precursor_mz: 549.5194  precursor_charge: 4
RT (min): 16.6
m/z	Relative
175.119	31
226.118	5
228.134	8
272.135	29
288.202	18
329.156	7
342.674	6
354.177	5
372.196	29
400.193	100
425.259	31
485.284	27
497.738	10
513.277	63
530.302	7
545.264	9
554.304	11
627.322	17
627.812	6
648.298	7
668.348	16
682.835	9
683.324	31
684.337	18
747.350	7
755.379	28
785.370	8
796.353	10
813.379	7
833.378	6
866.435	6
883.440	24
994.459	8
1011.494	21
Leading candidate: RDGALNGEQDKQQSNEHLR (confidence 99%)
Formula: C87H143N33O34
Monoisotopic mass: 2194.0475 Da
Precursor error: +0.4 ppm
Share of listed intensity explained: 95%
Backbone bonds with an ion: 16 of 18
Observed mass: 2194.048 Da
Order taken from the database: R1-D2, D10-K11
Labelled peaks:
ion	m/z
y1	175.119
int LN	228.134
b2	272.135
y2	288.202
b3	329.156
b7^2	342.674
a4	372.196
b4	400.193
y3	425.259
a5	485.284
y8-NH3^2	497.738
b5	513.277
precursor-NH3^4	545.264
y4	554.304
b6	627.322
y10^2	627.812
b12-NH3^2	648.298
y5	668.348
y11-H2O^2	682.835
y11-NH3^2	683.324
b7	684.337
y12-H2O^2	747.350
y6	755.379
b8-NH3	796.353
b8	813.379
y14-NH3^2	833.378
y7	883.440
y8-NH3	994.459
y8	1011.494

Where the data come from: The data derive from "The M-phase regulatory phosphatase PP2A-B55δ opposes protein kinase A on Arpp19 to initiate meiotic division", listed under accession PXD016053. Material from Xenopus laevis was analysed. enzyme=trypsin. The mass spectrometer was Q Exactive Plus.